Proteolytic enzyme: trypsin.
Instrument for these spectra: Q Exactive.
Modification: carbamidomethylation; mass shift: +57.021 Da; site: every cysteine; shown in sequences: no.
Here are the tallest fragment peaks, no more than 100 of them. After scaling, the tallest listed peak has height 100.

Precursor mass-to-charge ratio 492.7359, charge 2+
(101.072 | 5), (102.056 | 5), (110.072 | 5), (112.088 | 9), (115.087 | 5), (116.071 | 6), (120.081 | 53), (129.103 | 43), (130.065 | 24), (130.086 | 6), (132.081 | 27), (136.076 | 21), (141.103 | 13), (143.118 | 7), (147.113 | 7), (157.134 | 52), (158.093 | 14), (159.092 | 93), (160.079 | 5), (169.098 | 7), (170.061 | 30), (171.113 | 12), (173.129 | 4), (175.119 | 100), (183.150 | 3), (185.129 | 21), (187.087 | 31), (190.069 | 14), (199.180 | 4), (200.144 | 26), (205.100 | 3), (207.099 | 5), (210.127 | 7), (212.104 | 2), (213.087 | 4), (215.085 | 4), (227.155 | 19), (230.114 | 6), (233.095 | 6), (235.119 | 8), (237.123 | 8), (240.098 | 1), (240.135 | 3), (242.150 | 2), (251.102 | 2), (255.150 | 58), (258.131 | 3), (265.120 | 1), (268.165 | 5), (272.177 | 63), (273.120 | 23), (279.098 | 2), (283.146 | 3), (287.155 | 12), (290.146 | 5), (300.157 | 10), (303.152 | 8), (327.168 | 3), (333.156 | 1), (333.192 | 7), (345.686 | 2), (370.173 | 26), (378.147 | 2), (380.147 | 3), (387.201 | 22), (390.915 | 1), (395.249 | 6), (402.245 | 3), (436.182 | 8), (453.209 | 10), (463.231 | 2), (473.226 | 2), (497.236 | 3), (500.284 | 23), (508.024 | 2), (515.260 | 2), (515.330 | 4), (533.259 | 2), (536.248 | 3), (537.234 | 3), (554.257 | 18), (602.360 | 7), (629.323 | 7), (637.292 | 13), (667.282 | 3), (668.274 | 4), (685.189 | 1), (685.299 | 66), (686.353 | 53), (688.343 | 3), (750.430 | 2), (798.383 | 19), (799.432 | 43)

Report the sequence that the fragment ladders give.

Given a precursor m/z of 492.7359 and a charge of 2+, the neutral mass equals 983.457 Da.

y series, C-terminal residue first, counted from water plus a proton (19.018):
y1 175.119: +156.101 = R
y2 290.146: +115.027 = D
y3 453.209: +163.063 = Y
y4 554.257: +101.048 = T
y5 685.299: +131.042 = M
y6 798.383: +113.084 = L/I
Remaining mass between the last y ion and MH+: 186.08 = W

The sequence assigned to this spectrum is WIMTYDR, and its computed mass is 983.453 Da. The ladders do not distinguish L from I.

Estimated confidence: firm
Peak assignments: 175.119 = y1; 290.146 = y2; 453.209 = y3; 554.257 = y4; 685.299 = y5; 798.383 = y6; 158.093 = y1-NH3; 273.120 = y2-NH3; 436.182 = y3-NH3; 536.248 = y4-H2O; 537.234 = y4-NH3; 667.282 = y5-H2O; 668.274 = y5-NH3; 272.177 = a2; 380.147 = int(TYD); 112.088 = Imm-R-NH3; 136.076 = Imm-Y; 159.092 = Imm-W
Another precursor seems to contribute: ALLGEIPDR (2+), giving 185.129 = b2; 387.201 = y3; 500.284 = y4; 629.323 = y5; 799.432 = y7